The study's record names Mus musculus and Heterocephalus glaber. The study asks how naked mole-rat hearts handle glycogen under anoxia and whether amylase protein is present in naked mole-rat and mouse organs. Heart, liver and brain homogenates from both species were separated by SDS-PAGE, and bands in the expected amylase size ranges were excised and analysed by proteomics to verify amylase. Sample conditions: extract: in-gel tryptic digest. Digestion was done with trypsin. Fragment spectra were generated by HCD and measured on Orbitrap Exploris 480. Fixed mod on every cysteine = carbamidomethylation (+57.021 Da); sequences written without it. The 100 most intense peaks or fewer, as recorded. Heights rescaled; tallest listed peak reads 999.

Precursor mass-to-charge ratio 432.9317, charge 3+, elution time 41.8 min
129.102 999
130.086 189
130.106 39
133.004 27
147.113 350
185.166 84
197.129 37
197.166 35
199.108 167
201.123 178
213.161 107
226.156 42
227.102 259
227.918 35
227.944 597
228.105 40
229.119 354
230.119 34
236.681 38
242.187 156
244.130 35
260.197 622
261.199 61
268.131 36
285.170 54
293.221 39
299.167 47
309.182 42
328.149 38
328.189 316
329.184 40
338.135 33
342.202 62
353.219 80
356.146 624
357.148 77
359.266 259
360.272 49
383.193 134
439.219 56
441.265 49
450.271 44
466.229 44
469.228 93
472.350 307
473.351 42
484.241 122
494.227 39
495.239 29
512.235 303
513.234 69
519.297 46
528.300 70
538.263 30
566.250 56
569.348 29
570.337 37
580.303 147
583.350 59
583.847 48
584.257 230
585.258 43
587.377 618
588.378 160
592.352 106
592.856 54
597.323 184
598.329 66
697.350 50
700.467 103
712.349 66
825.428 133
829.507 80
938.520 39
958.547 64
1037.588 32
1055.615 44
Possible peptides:
  LKPEEIDLVLK, secure, 99%
PTMs: none; Precursor error: +2.5 ppm; Matched intensity: 65%; Stretches of unproven order: none
Ion assignments: y_1-H2O = 129.10 | y_1-NH3 = 130.09 | y_1-H2O 13C = 130.11 | y_1 = 147.11 | y_4++ = 236.68 | b_2 = 242.19 | y_2 = 260.20 | y_2 13C = 261.20 | b_5++ = 299.17 | internal DLV = 328.19 | internal PEE-H2O = 338.14 | internal IDL = 342.20 | internal PEE = 356.15 | internal PEE 13C = 357.15 | y_3 = 359.27 | y_3 13C = 360.27 | b_4-H2O = 450.27 | internal PEEI = 469.23 | y_4 = 472.35 | y_4 13C = 473.35 | internal KPEE = 484.24 | b_9++ = 519.30 | y_9++ = 528.30 | b_5-NH3 = 580.30 | y_10-H2O++ = 583.35 | y_10-H2O++ 13C = 583.85 | internal PEEID = 584.26 | internal PEEID 13C = 585.26 | y_5 = 587.38 | y_5 13C = 588.38 | y_10++ = 592.35 | y_10++ 13C = 592.86 | b_5 = 597.32 | b_5 13C = 598.33 | y_6 = 700.47 | y_7 = 829.51 | b_8 = 938.52 | y_8 = 958.55 | b_9 = 1037.59